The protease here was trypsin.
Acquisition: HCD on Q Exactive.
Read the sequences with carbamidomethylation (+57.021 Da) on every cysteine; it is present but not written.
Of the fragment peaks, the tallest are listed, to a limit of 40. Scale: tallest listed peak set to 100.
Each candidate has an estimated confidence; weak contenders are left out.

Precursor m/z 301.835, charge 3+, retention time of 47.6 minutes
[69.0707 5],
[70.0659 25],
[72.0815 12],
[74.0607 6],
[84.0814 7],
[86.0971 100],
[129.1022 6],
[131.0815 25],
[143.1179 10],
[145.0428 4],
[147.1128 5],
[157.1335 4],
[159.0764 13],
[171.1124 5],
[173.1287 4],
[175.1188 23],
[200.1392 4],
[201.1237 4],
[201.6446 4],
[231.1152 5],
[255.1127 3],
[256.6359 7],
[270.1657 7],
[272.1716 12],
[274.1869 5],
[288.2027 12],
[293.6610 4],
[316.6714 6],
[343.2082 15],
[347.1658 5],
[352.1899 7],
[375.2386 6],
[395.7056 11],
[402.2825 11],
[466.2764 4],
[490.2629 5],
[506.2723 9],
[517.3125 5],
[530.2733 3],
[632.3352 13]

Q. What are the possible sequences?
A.
#1 ISADDVRK, 99%

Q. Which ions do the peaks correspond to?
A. y1+ at 147.1128, y1++ at 74.0607, y3+ at 402.2825, y3++ at 201.6446, y4+ at 517.3125, y5+ at 632.3352, y5++ at 316.6714, y6++ at 352.1899, y7++ at 395.7056, b2+ at 201.1237, y1-H2O+ at 129.1022, a2+ at 173.1287, internal-SA-CO at 131.0815, internal-SA at 159.0764, immonium V at 72.0815, immonium K-NH3 at 84.0814, immonium L/I at 86.0971

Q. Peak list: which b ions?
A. b2.

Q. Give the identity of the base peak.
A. m/z: 86.0971 | Ion: immonium L/I | Description: the immonium ion of leucine or isoleucine

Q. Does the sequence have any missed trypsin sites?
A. After R7; 1 in total.